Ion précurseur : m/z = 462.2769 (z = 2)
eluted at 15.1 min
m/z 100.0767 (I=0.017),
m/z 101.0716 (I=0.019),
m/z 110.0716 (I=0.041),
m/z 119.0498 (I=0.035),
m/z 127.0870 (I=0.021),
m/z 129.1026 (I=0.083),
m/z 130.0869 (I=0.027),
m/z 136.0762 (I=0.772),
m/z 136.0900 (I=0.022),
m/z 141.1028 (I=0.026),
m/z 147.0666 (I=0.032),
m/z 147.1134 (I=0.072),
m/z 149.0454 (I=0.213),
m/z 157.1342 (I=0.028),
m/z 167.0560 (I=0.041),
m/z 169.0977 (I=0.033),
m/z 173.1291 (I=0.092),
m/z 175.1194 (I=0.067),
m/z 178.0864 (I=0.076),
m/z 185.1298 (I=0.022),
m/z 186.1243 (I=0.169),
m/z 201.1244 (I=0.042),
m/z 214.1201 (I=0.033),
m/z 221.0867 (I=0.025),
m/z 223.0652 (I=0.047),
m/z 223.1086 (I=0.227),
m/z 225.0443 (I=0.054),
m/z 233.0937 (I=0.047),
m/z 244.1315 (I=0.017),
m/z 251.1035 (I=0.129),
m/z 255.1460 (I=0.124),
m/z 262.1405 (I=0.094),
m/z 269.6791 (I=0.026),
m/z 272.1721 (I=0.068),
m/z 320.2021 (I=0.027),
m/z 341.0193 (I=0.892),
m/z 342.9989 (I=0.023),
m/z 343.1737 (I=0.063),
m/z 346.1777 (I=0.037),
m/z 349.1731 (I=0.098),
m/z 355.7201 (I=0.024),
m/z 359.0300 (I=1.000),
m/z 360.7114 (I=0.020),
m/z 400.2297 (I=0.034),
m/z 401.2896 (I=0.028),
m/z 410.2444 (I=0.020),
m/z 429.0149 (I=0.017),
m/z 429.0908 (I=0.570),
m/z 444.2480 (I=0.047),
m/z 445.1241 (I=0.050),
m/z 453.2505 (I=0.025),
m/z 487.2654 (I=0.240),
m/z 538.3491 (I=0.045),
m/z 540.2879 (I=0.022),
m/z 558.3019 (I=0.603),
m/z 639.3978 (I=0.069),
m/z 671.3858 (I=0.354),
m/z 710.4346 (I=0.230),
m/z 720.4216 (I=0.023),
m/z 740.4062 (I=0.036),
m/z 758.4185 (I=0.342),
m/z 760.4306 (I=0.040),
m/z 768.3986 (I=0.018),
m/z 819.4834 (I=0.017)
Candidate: NVATHLIR - 0.90
Elemental formula: C40H70N14O11
Mass error: +4.8 ppm
Bonds covered: 5 of 7
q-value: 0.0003
Source protein: [Pyruvate dehydrogenase [acetyl-transferring]]-phosphatase 1, mitochondrial (PTC5, Q12511)
Interpreted peaks:
110.07 imm. H
175.12 y1
186.12 a2
214.12 b2
269.68 y4++
320.20 y5++
355.72 y6++
401.29 y3
538.35 y4
639.40 y5
710.43 y6
Probable co-eluting peptide: YSIASQPR [z=2] - b2 251.10, y2 272.17, y3 400.23, y4 487.27, y5 558.30, y6 671.39, y7 758.42

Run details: organism=Saccharomyces cerevisiae. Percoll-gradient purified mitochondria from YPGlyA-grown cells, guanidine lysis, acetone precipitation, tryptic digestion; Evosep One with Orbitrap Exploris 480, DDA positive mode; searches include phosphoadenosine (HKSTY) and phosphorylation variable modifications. Recorded for this sample: material: mitochondria; genotype: wild type; method: Orbitrap Exploris 480, DDA positive mode. Protease for the digest: trypsin. The technique used to fragment the peptides was HCD.